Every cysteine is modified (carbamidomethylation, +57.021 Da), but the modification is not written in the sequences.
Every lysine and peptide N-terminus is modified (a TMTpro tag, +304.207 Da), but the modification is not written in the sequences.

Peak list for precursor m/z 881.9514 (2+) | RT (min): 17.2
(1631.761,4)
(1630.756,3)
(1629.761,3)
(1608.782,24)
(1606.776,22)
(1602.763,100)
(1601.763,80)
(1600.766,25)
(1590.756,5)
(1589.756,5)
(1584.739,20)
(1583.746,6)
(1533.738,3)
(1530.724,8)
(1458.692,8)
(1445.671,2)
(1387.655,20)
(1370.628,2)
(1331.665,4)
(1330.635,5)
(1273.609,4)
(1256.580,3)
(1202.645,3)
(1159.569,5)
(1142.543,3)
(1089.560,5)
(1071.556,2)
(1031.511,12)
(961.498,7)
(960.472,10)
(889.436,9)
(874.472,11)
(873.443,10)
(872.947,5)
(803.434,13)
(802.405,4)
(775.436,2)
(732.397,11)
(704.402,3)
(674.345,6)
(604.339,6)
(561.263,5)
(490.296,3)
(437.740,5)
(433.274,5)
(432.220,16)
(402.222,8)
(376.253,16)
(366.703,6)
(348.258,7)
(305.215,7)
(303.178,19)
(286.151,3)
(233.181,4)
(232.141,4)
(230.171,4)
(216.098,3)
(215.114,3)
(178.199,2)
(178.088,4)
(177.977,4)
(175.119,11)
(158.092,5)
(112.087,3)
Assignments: y1+ +R at 175.119 | y2+ +G at 232.141 | y3+ +A at 303.178 | y4+ +E at 432.220 | y5+ +E at 561.263 | y6+ +L at 674.345 | y7+ +Q at 802.405 | y8+ +S at 889.436 | y9+ +A at 960.472 | y10+ +A at 1031.511 | y11+ +Q at 1159.569 | y12+ +N at 1273.609 | y13+ +G at 1330.635 | y14+ +G at 1387.655 | b1+ +A at 376.253 | b2+ +G at 433.274 | b3+ +G at 490.296 | b4+ +N at 604.339 | b5+ +Q at 732.397 | b6+ +A at 803.434 | b7+ +A at 874.472 | b8+ +S at 961.498 | b9+ +Q at 1089.560 | b10+ +L at 1202.645 | y1-NH3+ at 158.092 | y2-NH3+ at 215.114 | y3-NH3+ at 286.151 | y11-NH3+ at 1142.543 | y12-NH3+ at 1256.580 | y14-NH3+ at 1370.628 | b9-H2O+ at 1071.556 | a1+ at 348.258 | a5+ at 704.402 | a6+ at 775.436 | precursor-H2O++ at 872.947 | precursor-NH3++ at 873.443 | int(SQ) at 216.098 | imm R-NH3 at 112.087 | intact tag at 305.215
Rank 1: AGGNQAASQLEEAGR
Estimated confidence: confident, 99%
Mods: only the fixed ones
Chemical formula: C65[13C]7H120N22[15N]2O27
Mass error: -2.7 ppm
Backbone bonds with an ion: 14 of 14
Source protein: Solute carrier family 38 member 10 (SLC38A10, Q9HBR0)
Measured neutral mass: 1761.888 Da
Residues whose order the peaks leave open: none

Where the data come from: Sample origin: Homo sapiens. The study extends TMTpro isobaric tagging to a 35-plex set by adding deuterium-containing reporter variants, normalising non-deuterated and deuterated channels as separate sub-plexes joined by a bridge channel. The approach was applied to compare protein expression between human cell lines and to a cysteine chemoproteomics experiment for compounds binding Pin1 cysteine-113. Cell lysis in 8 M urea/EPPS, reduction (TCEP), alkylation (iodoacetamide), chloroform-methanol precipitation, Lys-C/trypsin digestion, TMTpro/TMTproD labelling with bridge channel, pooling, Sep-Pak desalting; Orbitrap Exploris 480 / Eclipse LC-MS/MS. Sample conditions: material: cells. Proteins were proteolysed with trypsin. Fragmentation mode: HCD.